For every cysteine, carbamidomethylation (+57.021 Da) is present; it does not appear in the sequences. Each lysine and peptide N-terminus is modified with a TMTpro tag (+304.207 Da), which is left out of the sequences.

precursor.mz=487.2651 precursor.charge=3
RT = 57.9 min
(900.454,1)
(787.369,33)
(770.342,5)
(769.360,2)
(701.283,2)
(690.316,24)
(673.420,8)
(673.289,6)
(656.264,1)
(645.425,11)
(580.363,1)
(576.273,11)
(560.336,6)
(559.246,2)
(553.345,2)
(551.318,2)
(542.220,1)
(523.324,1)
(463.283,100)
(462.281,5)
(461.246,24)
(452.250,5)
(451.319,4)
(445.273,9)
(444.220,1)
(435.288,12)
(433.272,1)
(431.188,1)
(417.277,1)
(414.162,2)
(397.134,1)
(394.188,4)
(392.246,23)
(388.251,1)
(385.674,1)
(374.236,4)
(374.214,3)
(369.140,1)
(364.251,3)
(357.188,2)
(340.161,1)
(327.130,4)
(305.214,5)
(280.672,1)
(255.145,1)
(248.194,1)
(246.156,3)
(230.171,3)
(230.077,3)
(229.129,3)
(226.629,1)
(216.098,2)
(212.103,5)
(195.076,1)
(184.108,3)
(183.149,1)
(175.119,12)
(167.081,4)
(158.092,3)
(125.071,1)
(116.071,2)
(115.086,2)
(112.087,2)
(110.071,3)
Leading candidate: SAPLPNDSQAR 99%
Modifications: only the fixed ones
Formula: C55[13C]7H103N17[15N]2O21
Mass error: -1.1 ppm
Bond coverage: 10 of 10
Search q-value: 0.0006
Ions assigned:
b2	463.283
y7	787.369
y4	461.246
y6	690.316
b1	392.246
y1	175.119
a2	435.288
y5	576.273
a4	645.425
b2-H2O	445.273
b4	673.420
y6-NH3	673.289
b3	560.336
int(PN)	212.103
y7-NH3	770.342
tag ion	305.214
int(PND)	327.130
y7(2+)	394.188
y2	246.156
y2-NH3	229.129
int(PN-CO)	184.108
a1	364.251
y1-NH3	158.092
y3	374.214
int(ND)	230.077
Imm-R-NH3	112.087
int(SQ)	216.098
int(PNDS)	414.162
y7-H2O	769.360
y3-NH3	357.188
y5-NH3	559.246
y4-NH3	444.220
y7-NH3(2+)	385.674
int(PNDSQ)	542.220
y8	900.454

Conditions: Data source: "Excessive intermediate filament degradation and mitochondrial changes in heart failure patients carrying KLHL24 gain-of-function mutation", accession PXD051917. The sample is from Homo sapiens. Digestion was done with trypsin. How were the spectra acquired? On Orbitrap Exploris 480, using HCD.